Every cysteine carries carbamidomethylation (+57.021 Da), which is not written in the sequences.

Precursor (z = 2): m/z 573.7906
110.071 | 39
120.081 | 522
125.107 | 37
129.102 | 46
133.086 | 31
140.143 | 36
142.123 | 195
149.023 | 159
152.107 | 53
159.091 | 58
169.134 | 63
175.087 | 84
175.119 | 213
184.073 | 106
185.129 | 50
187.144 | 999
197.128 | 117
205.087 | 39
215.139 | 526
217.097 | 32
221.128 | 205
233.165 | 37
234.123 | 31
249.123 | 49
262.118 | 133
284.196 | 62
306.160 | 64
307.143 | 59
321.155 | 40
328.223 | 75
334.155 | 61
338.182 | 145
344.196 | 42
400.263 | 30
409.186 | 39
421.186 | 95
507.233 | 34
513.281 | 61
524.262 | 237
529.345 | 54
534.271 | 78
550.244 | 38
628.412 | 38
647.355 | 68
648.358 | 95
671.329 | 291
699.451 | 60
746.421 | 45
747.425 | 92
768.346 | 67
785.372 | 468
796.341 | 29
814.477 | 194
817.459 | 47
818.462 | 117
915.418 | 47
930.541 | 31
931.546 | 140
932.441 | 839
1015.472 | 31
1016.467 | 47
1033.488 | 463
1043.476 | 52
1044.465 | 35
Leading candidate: ITFNFWYR (0.99)
Error: +0.7 ppm | Intensity explained: 69% | Bonds covered: 7 of 7 | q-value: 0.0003 | Protein match: Nuclear transport regulator (A0A0F7SK61) | Location: 365-372 | Protein's organism: Phaffia rhodozyma | Neutral mass: 1145.567 Da | Residues whose order the peaks leave open: none
Fragment annotation:
| m/z | ion |
|---|---|
| 120.081 | Imm-F |
| 159.091 | Imm-W |
| 175.119 | y1 |
| 187.144 | a2 |
| 197.128 | b2-H2O |
| 215.139 | b2 |
| 221.128 | int(TF-CO) |
| 234.123 | int(FN-CO) |
| 249.123 | int(TF) |
| 262.118 | int(FN) |
| 306.160 | int(FW-CO) |
| 321.155 | y2-NH3 |
| 334.155 | int(FW) |
| 338.182 | y2 |
| 344.196 | b3-H2O |
| 409.186 | int(FNF) |
| 507.233 | y3-NH3 |
| 524.262 | y3 |
| 671.329 | y4 |
| 768.346 | y5-NH3 |
| 785.372 | y5 |
| 915.418 | y6-NH3 |
| 932.441 | y6 |
| 1015.472 | y7-H2O |
| 1016.467 | y7-NH3 |
| 1033.488 | y7 |

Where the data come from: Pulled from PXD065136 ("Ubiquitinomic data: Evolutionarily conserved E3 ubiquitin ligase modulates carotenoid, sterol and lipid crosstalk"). The biological material was derived from Phaffia rhodozyma. Sample conditions: strain: CBS 6938; material: cells; time: 12 h culture; extract: K-ε-GG ubiquitin remnant peptide enrichment. Enzyme: trypsin. Data were collected with HCD fragmentation on Q Exactive HF-X.